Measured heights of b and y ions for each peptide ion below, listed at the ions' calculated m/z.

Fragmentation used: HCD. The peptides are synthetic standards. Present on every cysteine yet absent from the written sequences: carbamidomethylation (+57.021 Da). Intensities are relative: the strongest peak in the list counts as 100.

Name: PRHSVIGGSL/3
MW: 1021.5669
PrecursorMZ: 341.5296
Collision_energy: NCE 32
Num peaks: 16
110.071 19 imm. H
132.102 55 y(1)
196.114 5 b(3)²⁺
219.134 8 y(2)
239.630 42 b(4)²⁺
254.161 28 b(2)
289.164 21 b(5)²⁺
345.706 4 b(6)²⁺
374.217 9 b(7)²⁺
391.220 17 b(3)
402.727 2 b(8)²⁺
478.252 62 b(4)
577.320 100 b(5)
690.405 7 b(6)
747.426 4 b(7)
804.448 20 b(8)

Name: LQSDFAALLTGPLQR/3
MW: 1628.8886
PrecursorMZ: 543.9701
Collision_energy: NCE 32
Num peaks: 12
175.119 19 y(1)
242.150 17 b(2)
257.161 15 y(4)²⁺
329.182 6 b(3)
336.195 10 y(6)²⁺
444.209 9 b(4)
513.314 33 y(4)
570.336 61 y(5)
671.383 100 y(6)
733.352 28 b(7)
784.468 28 y(7)
846.436 16 b(8)

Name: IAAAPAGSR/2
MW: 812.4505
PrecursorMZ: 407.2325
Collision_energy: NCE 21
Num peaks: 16
185.128 57 b(2)
244.135 20 y(5)²⁺
256.166 41 b(3)
262.151 1 y(2)
279.653 4 y(6)²⁺
315.172 2 y(7)²⁺
319.172 2 y(3)
327.203 25 b(4)
350.690 2 y(8)²⁺
390.210 2 y(4)
424.255 1 b(5)
487.262 100 y(5)
495.293 1 b(6)
558.299 22 y(6)
629.337 97 y(7)
700.374 31 y(8)

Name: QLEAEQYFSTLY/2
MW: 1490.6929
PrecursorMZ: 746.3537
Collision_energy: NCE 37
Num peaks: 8
182.081 74 y(1)
242.150 27 b(2)
295.165 47 y(2)
371.193 34 b(3)
442.230 13 b(4)
571.272 42 b(5)
699.331 100 b(6)
862.394 43 b(7)

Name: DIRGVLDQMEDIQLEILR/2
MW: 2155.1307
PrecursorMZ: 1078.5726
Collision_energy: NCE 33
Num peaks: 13
175.119 100 y(1)
229.118 21 b(2)
288.203 21 y(2)
385.219 16 b(3)
401.287 20 y(3)
643.414 14 y(5)
654.393 40 b(6)
769.420 63 b(7)
884.556 49 y(7)
964.517 12 y(16)²⁺
999.583 17 y(8)
1272.589 13 b(11)
1387.725 18 y(11)

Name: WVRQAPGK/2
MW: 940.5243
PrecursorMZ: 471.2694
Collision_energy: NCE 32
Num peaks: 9
147.113 100 y(1)
301.187 64 y(3)
321.180 11 b(5)²⁺
369.706 10 b(6)²⁺
372.224 15 y(4)
641.352 80 b(5)
656.384 27 y(6)
755.452 12 y(7)
795.426 37 b(7)

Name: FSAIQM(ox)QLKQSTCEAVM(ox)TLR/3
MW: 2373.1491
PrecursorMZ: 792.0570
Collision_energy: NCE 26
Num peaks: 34
175.119 20 y(1)
235.108 33 b(2)
288.203 12 y(2)
306.145 44 b(3)
389.251 17 y(3)
419.229 22 b(4)
498.236 19 y(8)²⁺
536.286 36 y(4)
547.287 14 b(5)
548.760 9 y(9)²⁺
596.313 16 b(10)²⁺
635.354 56 y(5)
639.829 14 b(11)²⁺
656.305 17 y(11)²⁺
690.353 22 b(12)²⁺
694.323 14 b(6)
706.392 70 y(6)
720.353 62 y(12)²⁺
770.368 20 b(13)²⁺
776.895 20 y(13)²⁺
822.381 9 b(7)
835.434 55 y(7)
840.924 26 y(14)²⁺
914.442 94 y(15)²⁺
935.466 18 b(8)
978.471 100 y(16)²⁺
993.460 10 b(17)²⁺
995.465 85 y(8)
1035.013 54 y(17)²⁺
1070.532 57 y(18)²⁺
1096.513 37 y(9)
1114.048 23 y(19)²⁺
1183.545 28 y(10)
1191.619 14 b(10)

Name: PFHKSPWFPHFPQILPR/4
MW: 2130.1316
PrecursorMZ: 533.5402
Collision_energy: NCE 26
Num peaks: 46
175.119 4 y(1)
193.132 1 y(3)²⁺
245.128 12 b(2)
249.674 1 y(4)²⁺
255.645 7 b(4)²⁺
272.172 14 y(2)
299.161 10 b(5)²⁺
347.687 3 b(6)²⁺
362.229 100 y(6)²⁺
382.187 10 b(3)
385.256 16 y(3)
421.214 15 b(10)³⁺
435.763 15 y(7)²⁺
440.727 9 b(7)²⁺
470.237 13 b(11)³⁺
498.340 22 y(4)
502.587 2 b(12)³⁺
504.293 8 y(8)²⁺
510.282 10 b(4)
512.282 24 y(12)³⁺
514.261 12 b(8)²⁺
541.293 3 y(13)³⁺
545.274 16 b(13)³⁺
552.819 27 y(9)²⁺
562.787 4 b(9)²⁺
582.968 2 b(14)³⁺
583.991 4 y(14)³⁺
597.314 10 b(5)
626.353 12 y(10)²⁺
629.677 35 y(15)³⁺
631.317 37 b(10)²⁺
678.700 20 y(16)³⁺
694.367 4 b(6)
704.851 26 b(11)²⁺
719.393 4 y(11)²⁺
723.451 33 y(6)
753.378 2 b(12)²⁺
767.919 8 y(12)²⁺
811.436 6 y(13)²⁺
817.407 5 b(13)²⁺
870.520 3 y(7)
873.949 2 b(14)²⁺
875.483 2 y(14)²⁺
880.446 2 b(7)
1027.515 3 b(8)
1104.631 2 y(9)

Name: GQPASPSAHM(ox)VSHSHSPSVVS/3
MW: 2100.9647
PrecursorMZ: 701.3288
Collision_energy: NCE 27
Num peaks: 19
106.050 2 y(1)
186.087 34 b(2)
205.118 7 y(2)
354.177 1 b(4)
441.209 2 b(5)
488.271 6 y(5)
575.304 2 y(6)
712.362 1 y(7)
764.341 1 b(15)²⁺
799.394 4 y(8)
807.858 5 b(16)²⁺
831.389 16 y(16)²⁺
874.905 17 y(17)²⁺
910.423 7 y(18)²⁺
936.453 1 y(9)
949.434 4 b(19)²⁺
958.950 100 y(19)²⁺
1023.485 1 y(10)
1269.589 1 y(12)

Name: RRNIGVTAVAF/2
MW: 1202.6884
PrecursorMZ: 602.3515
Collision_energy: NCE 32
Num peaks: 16
166.086 49 y(1)
237.123 40 y(2)
299.183 2 b(5)²⁺
313.210 4 b(2)
336.192 2 y(3)
348.717 4 b(6)²⁺
399.241 22 b(7)²⁺
427.252 3 b(3)
434.759 72 b(8)²⁺
484.293 100 b(9)²⁺
519.812 89 b(10)²⁺
540.336 2 b(4)
696.426 2 b(6)
868.511 11 b(8)
967.580 6 b(9)
1038.617 2 b(10)

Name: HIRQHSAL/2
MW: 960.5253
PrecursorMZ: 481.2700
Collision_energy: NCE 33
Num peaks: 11
132.102 63 y(1)
203.139 15 y(2)
251.150 24 b(2)
336.688 34 b(5)²⁺
380.204 100 b(6)²⁺
412.741 10 y(7)²⁺
415.723 50 b(7)²⁺
535.310 14 b(4)
672.369 28 b(5)
711.390 47 y(6)
824.474 30 y(7)

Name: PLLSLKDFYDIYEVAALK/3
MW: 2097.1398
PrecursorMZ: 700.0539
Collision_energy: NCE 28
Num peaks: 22
147.113 14 y(1)
211.144 65 b(2)
260.197 7 y(2)
324.228 22 b(3)
397.226 14 y(7)²⁺
402.271 13 y(4)
453.768 6 y(8)²⁺
501.340 22 y(5)
539.303 9 b(9)²⁺
596.816 60 b(10)²⁺
630.382 42 y(6)
653.358 25 b(11)²⁺
793.445 84 y(7)
799.411 8 b(13)²⁺
844.451 9 y(14)²⁺
887.967 26 y(15)²⁺
906.529 23 y(8)
914.535 7 b(8)
944.509 100 y(16)²⁺
1001.051 33 y(17)²⁺
1021.556 26 y(9)
1192.625 34 b(10)

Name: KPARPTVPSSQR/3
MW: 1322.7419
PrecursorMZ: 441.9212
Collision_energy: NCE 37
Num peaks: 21
175.119 10 y(1)
226.155 1 b(2)
275.677 1 b(5)²⁺
287.651 5 y(5)²⁺
303.178 1 y(2)
326.200 2 b(6)²⁺
375.735 1 b(7)²⁺
390.210 4 y(3)
436.235 1 y(8)²⁺
453.293 1 b(4)
477.242 10 y(4)
511.293 1 b(10)²⁺
514.286 2 y(9)²⁺
549.804 7 y(10)²⁺
574.294 25 y(5)
598.331 100 y(11)²⁺
651.394 1 b(6)
673.363 2 y(6)
750.462 1 b(7)
774.410 1 y(7)
871.463 20 y(8)

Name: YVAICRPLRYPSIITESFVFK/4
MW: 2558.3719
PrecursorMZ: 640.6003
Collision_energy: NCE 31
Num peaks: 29
147.113 11 y(1)
197.128 1 y(3)²⁺
263.139 12 b(2)
294.181 21 y(2)
334.176 2 b(3)
393.250 4 y(3)
429.224 1 y(7)²⁺
540.318 1 y(4)
627.350 5 y(5)
634.350 2 y(11)²⁺
646.850 1 b(10)²⁺
705.047 3 y(17)³⁺
738.893 9 b(12)²⁺
742.742 6 y(18)³⁺
756.393 5 y(6)
766.421 100 y(19)³⁺
795.435 12 b(13)²⁺
799.443 23 y(20)³⁺
851.977 4 b(14)²⁺
857.440 10 y(7)
860.445 1 b(7)
899.001 1 y(15)²⁺
902.501 1 b(15)²⁺
967.022 1 b(16)²⁺
970.524 2 y(8)
1010.538 1 b(17)²⁺
1084.072 1 b(18)²⁺
1267.693 1 y(11)
1430.757 1 y(12)